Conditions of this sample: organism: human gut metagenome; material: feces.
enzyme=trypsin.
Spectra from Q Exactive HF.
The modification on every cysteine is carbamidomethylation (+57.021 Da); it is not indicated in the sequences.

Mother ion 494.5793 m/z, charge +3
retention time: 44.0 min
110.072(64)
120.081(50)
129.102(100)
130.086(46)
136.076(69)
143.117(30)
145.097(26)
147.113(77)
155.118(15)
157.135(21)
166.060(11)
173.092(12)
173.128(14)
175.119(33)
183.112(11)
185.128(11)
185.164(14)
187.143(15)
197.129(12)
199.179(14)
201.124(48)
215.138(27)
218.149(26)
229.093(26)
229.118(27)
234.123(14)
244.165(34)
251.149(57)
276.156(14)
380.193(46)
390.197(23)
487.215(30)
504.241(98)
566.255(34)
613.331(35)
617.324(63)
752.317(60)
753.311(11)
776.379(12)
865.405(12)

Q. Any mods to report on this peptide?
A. The answer is no.

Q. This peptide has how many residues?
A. The peptide has 13 residues.

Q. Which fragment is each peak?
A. 110.07: immonium H | 129.10: y1-H2O | 130.09: y1-NH3 | 147.11: y1 | 201.12: internal DL-CO | 229.09: internal NN | 229.12: internal DL | 251.15: b2 | 276.16: y2 | 380.19: b3 | 390.20: y3 | 487.22: y4-NH3 | 504.24: y4 | 566.26: b5 | 617.32: y5 | 752.32: b7 | 865.41: b8

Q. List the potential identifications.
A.
1. LHEGEADLINNEK (99%)

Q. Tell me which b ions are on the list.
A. b2, b3, b5, b7 and b8.

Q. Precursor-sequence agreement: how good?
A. Since the calculated m/z is 494.5792, the error works out to +0.2 ppm.